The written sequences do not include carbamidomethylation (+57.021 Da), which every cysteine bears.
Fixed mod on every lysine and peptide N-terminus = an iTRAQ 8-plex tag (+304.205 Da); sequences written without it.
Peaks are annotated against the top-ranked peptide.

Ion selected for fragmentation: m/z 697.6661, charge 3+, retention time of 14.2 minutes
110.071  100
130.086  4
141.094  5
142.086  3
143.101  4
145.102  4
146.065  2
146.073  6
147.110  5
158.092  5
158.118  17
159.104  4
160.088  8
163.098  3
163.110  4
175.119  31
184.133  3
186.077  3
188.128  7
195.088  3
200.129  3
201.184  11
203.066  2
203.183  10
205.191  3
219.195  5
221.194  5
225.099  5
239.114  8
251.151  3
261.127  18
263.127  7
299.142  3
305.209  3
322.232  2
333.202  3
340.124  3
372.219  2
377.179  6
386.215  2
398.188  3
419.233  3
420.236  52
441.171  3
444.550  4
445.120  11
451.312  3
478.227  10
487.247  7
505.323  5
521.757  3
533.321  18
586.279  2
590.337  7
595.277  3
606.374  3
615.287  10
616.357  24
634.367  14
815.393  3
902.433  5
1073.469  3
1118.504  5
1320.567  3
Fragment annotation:
175.119 → y1
377.179 → y3
478.227 → y4
615.287 → y5
815.393 → y7
902.433 → y8
1118.504 → y10
1320.567 → y12
420.236 → b1
533.321 → b2
634.367 → b3
386.215 → b4++
487.247 → b6++
595.277 → b8++
158.092 → y1-NH3
299.142 → y5-H2O++
616.357 → b3-H2O
521.757 → b7-H2O++
586.279 → b8-H2O++
505.323 → a2
606.374 → a3
203.066 → int SD
225.099 → int HS
239.114 → int TH
251.151 → int LH
340.124 → int HSD
441.171 → int THSD
110.071 → immonium H
305.209 → cleaved tag
Shortlist:
1. DLTHSDSESSLHTSDR | 99%
Modified residues: only the fixed ones | Intensity explained: 64% | Backbone bonds with an ion: 11 of 15 | Order not fixed by the main ion series: S5-D6, S7-E8, S10-L11, S14-D15

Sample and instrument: The sample was taken from Rattus rattus. Conditions of this sample: material: INS-1E insulinoma cells; strain: INS-1E. The digestion used trypsin. Instrument and fragmentation method: LTQ Orbitrap Velos, HCD.